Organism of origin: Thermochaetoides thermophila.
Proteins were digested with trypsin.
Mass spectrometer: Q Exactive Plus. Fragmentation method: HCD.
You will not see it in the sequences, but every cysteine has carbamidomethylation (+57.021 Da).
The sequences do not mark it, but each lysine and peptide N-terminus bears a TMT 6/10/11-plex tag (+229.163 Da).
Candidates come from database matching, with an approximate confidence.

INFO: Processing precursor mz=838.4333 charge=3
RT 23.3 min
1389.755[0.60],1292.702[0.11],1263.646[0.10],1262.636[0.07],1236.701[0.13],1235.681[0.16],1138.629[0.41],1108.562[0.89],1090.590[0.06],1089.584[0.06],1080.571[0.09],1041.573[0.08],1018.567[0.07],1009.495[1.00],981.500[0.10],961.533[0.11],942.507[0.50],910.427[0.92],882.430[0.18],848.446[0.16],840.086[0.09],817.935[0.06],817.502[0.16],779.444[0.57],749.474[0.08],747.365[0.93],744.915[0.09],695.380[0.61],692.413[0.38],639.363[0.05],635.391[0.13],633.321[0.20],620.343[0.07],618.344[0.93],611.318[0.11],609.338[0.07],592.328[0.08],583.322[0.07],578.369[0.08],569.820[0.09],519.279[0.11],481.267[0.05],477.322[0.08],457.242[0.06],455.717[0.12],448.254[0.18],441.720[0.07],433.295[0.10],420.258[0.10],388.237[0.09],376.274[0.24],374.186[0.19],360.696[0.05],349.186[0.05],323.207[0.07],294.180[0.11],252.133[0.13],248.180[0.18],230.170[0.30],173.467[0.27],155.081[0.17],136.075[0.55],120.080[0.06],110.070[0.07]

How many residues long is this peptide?
Residue count: 20.

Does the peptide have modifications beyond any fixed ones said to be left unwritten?
Yep: oxidation on P9.

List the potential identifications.
- SAMNNYVVP(ox)GPPVYSGGTTK | 90%

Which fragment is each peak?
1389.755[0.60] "?",1292.702[0.11] "y(11)+",1263.646[0.10] "?",1262.636[0.07] "?",1236.701[0.13] "?",1235.681[0.16] "y(10)+",1138.629[0.41] "y(9)+",1108.562[0.89] "b(8)+",1090.590[0.06] "?",1089.584[0.06] "?",1080.571[0.09] "a(8)+",1041.573[0.08] "y(8)+",1018.567[0.07] "?",1009.495[1.00] "b(7)+",981.500[0.10] "a(7)+",961.533[0.11] "?",942.507[0.50] "y(7)+",910.427[0.92] "b(6)+",882.430[0.18] "a(6)+",848.446[0.16] "?",840.086[0.09] "?",817.935[0.06] "?",817.502[0.16] "?",779.444[0.57] "y(6)+",749.474[0.08] "?",747.365[0.93] "b(5)+",744.915[0.09] "?",695.380[0.61] "?",692.413[0.38] "y(5)+",639.363[0.05] "?",635.391[0.13] "y(4)+",633.321[0.20] "b(4)+",620.343[0.07] "?",618.344[0.93] "y(10)++",611.318[0.11] "?",609.338[0.07] "y(10)-H2O++",592.328[0.08] "?",583.322[0.07] "?",578.369[0.08] "y(3)+",569.820[0.09] "y(9)++",519.279[0.11] "b(3)+",481.267[0.05] "?",477.322[0.08] "y(2)+",457.242[0.06] "int PPVY",455.717[0.12] "?",448.254[0.18] "?",441.720[0.07] "?",433.295[0.10] "?",420.258[0.10] "?",388.237[0.09] "b(2)+",376.274[0.24] "y(1)+",374.186[0.19] "?",360.696[0.05] "?",349.186[0.05] "?",323.207[0.07] "?",294.180[0.11] "int PPV",252.133[0.13] "int GPP",248.180[0.18] "?",230.170[0.30] "whole tag",173.467[0.27] "?",155.081[0.17] "int GP",136.075[0.55] "immonium Y",120.080[0.06] "?",110.070[0.07] "?"

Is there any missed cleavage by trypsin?
None.

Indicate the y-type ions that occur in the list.
y1, y2, y3, y4, y5, y6, y7, y8, y9, y10 and y11.

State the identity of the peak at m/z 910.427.
The annotation at m/z 910.427 is b(6)+, which stands for the first 6 residues (SAMNNY), charge 1+.

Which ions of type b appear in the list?
b2, b3, b4, b5, b6, b7 and b8.